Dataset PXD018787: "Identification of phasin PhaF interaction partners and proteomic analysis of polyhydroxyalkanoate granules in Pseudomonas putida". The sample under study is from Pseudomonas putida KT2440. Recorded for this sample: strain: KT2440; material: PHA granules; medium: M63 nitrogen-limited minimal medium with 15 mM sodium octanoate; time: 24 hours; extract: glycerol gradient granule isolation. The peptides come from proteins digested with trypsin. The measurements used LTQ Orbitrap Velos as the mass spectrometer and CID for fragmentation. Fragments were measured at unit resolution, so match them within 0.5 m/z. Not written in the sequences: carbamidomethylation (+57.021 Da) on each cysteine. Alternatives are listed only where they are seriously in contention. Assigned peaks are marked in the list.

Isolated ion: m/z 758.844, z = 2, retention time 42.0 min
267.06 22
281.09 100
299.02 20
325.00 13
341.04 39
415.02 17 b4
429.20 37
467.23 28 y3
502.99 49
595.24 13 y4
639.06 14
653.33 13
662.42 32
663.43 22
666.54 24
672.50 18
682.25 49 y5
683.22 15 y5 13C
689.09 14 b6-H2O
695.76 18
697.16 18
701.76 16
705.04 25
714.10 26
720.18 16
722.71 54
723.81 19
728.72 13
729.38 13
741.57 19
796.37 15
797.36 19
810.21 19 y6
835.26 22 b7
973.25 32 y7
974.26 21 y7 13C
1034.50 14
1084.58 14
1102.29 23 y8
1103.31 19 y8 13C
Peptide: ATLEEYQSQYER [firm]
Modified residues: none
Bonds covered: 6 of 11
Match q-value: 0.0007
Neutral mass: 1515.673 Da